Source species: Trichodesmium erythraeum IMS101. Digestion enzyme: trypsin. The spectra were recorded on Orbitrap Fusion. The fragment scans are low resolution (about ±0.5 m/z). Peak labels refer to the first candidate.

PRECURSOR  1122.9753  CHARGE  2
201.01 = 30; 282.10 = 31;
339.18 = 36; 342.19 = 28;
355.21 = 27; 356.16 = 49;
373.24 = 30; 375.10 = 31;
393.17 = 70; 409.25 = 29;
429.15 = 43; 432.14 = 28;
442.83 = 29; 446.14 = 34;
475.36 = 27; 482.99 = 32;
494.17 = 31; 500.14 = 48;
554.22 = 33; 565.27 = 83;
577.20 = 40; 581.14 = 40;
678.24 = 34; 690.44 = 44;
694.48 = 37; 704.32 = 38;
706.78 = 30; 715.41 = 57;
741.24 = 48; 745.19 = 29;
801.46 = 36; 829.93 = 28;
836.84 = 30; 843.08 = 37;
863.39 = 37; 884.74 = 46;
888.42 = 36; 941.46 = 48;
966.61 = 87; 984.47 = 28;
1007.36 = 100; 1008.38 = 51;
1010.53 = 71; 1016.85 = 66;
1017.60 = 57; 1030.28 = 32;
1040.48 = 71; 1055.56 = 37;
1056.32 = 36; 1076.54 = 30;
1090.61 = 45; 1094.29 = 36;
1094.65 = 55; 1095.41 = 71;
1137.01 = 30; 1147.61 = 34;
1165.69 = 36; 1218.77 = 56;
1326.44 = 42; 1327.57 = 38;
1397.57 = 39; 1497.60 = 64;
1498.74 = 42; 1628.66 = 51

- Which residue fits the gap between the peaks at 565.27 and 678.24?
  Peak-to-peak difference 112.97; matches leucine or isoleucine (L/I), residue mass 113.08.

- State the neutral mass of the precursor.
  2243.936 Da, found by subtracting 1.00728 from the m/z and multiplying the difference by 2.

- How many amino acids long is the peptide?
  22 residues.

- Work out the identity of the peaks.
    393.17 y3
  565.27 y5
  678.24 y6
  863.39 y8
  1007.36 y10
  1165.69 y12
  1497.60 y15
  1628.66 y16
  356.16 b4
  1094.29 y11 or y21^2+
  1008.38 y10 isotope
  1498.74 y15 isotope

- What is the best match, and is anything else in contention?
  * GPNSC(cam)TMTAC(cam)ASGSNAIGDAFR (very high)

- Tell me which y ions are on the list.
  y3, y5, y6, y8, y10, y12, y15 and y16.

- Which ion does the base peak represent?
  Ion: y10. m/z: 1007.36. Corresponds to the last 10 residues (GSNAIGDAFR), charge 1+.

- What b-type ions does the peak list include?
  b4.